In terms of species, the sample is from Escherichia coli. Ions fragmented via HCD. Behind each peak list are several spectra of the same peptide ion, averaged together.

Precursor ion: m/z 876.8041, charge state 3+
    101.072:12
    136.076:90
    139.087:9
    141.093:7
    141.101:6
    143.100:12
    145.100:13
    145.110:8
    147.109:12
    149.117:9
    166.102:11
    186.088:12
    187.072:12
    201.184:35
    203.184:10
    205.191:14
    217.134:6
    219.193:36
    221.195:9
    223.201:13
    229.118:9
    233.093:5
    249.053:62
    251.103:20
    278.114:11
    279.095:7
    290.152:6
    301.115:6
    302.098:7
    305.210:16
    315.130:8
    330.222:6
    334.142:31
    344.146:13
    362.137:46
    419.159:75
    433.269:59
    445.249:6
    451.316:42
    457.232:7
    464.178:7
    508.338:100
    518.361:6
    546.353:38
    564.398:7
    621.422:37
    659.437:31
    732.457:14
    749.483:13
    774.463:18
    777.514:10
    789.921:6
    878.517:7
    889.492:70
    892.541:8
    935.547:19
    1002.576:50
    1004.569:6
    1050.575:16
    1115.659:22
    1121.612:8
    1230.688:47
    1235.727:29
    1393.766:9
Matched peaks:
  451.316 y1 +K[iTRAQ8plex]
  508.338 y2 +G
  621.422 y3 +L
  749.483 y4 +Q
  878.517 y5 +E
  935.547 y6 +G
  1050.575 y7 +D
  1121.612 y8 +A
  433.269 b1 +[iTRAQ8plex]-Q
  546.353 b2 +L
  659.437 b3 +I
  774.463 b4 +D
  889.492 b5 +D
  1002.576 b6 +L
  1115.659 b7 +L
  1230.688 b8 +D
  1393.766 b9 +Y
  732.457 y4-NH3
  518.361 a2
  186.088 internal-NA
  187.072 internal-AD
  229.118 internal-ID
  251.103 internal-DY-CO
  278.114 internal-YN
  279.095 internal-DY
  301.115 internal-NAD
  302.098 internal-DGE
  315.130 internal-GEQ
  344.146 internal-IDD
  457.232 internal-LIDD
  464.178 internal-DYNA
  101.072 Q immonium
  136.076 Y immonium
  305.210 whole tag
ID: [iTRAQ8plex]-QLIDDLLDYNADGEQLGK[iTRAQ8plex]
Confidence: 99%
Molecular formula: C101[13C]14H186N28[15N]2O39
Theoretical neutral mass: 2627.3904 Da
Matched intensity: 62%
From protein: Octaprenyl diphosphate synthase (ispB, P0AD57)
Position in protein: 208-225
Protein's organism: Escherichia coli
Residues whose order the peaks leave open: none